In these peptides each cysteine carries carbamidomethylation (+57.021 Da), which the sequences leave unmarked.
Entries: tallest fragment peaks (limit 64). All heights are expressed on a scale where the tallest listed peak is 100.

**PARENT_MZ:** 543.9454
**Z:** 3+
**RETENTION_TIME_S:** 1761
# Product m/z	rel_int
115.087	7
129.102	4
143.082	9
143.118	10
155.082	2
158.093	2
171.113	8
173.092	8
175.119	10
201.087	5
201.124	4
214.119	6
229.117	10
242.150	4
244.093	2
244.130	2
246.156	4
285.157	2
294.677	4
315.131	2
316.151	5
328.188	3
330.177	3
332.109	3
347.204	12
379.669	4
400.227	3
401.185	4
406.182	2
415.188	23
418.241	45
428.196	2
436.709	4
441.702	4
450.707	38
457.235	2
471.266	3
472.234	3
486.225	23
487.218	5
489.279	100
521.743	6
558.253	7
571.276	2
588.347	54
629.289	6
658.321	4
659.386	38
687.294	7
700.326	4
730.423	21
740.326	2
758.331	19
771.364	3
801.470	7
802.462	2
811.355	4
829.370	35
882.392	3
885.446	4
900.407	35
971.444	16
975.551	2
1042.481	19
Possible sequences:
1. GGEDKAEAAAAAVAATAR: 99%
Mods: none; Calculated monoisotopic mass: 1628.8118 Da; Explained intensity: 89%; Bonds covered: 14 of 17; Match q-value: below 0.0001; Organism: Photorhabdus laumondii; Order not shown by the fragments: G1-E3, D4-K5
Peaks accounted for:
- 489.279: y_5
- 588.347: y_6
- 418.241: y_4
- 659.386: y_7
- 450.707: b_10²⁺
- 829.370: b_9
- 900.407: b_10
- 486.225: b_11²⁺
- 415.188: b_9²⁺
- 730.423: y_8
- 758.331: b_8
- 1042.481: b_12
- 971.444: b_11
- 347.204: y_3
- 143.118: int AV-CO
- 175.119: y_1
- 143.082: int AA
- 171.113: int AV
- 173.092: int AT
- 687.294: b_7
- 115.087: int AA-CO
- 558.253: b_6
- 214.119: int AAA
- 521.743: b_12²⁺
- 201.087: int AE
- 487.218: b_5
- 379.669: b_8²⁺
- 294.677: y_6²⁺
- 246.156: y_2
- 242.150: int AAV
- 811.355: b_9-H2O
- 441.702: b_10-H2O²⁺
- 471.266: y_5-H2O
- 882.392: b_10-H2O
- 330.177: y_3-NH3
- 400.227: y_4-H2O
- 285.157: int AAAA
- 406.182: b_9-H2O²⁺
- 244.130: int DK
- 740.326: b_8-H2O
- 571.276: b_13²⁺
- 244.093: b_3
- 158.093: y_1-NH3
- 155.082: int AT-H2O

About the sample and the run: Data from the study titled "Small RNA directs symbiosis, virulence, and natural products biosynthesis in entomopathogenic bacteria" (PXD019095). Species: Photorhabdus laumondii. The study examines how the Hfq-dependent small RNA ArcZ controls specialized metabolite production in entomopathogenic bacteria by base-pairing with the mRNA of the repressor HexA. Label-free proteomics of bacterial cell pellets was used alongside transcriptomics to describe the regulon. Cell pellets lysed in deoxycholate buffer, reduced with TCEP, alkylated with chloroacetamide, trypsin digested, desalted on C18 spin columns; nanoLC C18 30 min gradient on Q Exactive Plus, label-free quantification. Cleavage enzyme: trypsin.